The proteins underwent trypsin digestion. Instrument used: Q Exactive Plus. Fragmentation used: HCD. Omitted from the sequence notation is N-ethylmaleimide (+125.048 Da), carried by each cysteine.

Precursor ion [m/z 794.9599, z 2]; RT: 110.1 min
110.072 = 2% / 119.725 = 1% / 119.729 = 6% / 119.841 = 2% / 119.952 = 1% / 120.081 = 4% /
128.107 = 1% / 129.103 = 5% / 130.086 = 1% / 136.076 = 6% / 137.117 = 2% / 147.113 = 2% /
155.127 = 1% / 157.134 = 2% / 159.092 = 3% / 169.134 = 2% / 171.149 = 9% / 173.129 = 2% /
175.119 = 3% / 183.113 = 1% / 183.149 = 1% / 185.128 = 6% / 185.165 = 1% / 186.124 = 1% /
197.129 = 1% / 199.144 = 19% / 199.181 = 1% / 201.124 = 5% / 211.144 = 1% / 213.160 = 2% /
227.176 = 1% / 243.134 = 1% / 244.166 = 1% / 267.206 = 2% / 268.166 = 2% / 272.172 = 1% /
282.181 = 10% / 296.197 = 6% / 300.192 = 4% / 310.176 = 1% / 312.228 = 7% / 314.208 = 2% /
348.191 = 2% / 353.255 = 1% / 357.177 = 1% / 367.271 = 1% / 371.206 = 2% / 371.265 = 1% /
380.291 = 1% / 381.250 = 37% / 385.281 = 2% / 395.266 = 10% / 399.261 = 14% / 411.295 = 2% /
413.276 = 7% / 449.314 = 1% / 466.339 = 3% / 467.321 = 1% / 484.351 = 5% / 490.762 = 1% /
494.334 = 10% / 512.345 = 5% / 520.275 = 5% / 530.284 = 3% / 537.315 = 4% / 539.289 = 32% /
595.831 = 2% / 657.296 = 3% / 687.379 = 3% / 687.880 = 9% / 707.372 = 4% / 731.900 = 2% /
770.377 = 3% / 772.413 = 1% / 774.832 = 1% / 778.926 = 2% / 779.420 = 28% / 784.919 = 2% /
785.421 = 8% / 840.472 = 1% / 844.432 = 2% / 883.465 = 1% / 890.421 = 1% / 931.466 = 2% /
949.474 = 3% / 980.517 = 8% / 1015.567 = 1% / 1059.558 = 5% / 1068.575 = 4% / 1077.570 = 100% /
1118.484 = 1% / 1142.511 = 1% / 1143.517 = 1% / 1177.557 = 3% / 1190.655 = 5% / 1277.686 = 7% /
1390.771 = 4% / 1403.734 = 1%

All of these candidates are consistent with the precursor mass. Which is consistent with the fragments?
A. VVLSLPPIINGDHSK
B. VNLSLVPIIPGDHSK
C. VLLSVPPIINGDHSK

A - VVLSLPPIINGDHSK. Ion types: b and y; matched: 17 for A, 2 for B and 12 for C.

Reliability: 99%
Peak labels:
* 147.11 = y1+
* 371.21 = y3+
* 657.30 = y6+
* 770.38 = y7+
* 883.47 = y8+
* 980.52 = y9+
* 490.76 = y9++
* 1077.57 = y10+
* 539.29 = y10++
* 1190.66 = y11+
* 595.83 = y11++
* 1277.69 = y12+
* 1390.77 = y13+
* 199.14 = b2+
* 312.23 = b3+
* 399.26 = b4+
* 512.35 = b5+
* 129.10 = y1-H2O+
* 130.09 = y1-NH3+
* 1059.56 = y10-H2O+
* 530.28 = y10-H2O++
* 687.38 = y13-NH3++
* 381.25 = b4-H2O+
* 494.33 = b5-H2O+
* 171.15 = a2+
* 371.27 = a4+
* 484.35 = a5+
* 173.13 = int LS-CO
* 183.11 = int LS-H2O
* 183.15 = int LP-CO
* 185.17 = int VL-CO
* 199.18 = int II-CO
* 201.12 = int LS
* 211.14 = int LP
* 213.16 = int VL
* 227.18 = int II
* 282.18 = int VLS-H2O
* 296.20 = int LSL-H2O
* 300.19 = int VLS
* 314.21 = int LSL
* 413.28 = int VLSL
* 110.07 = imm. H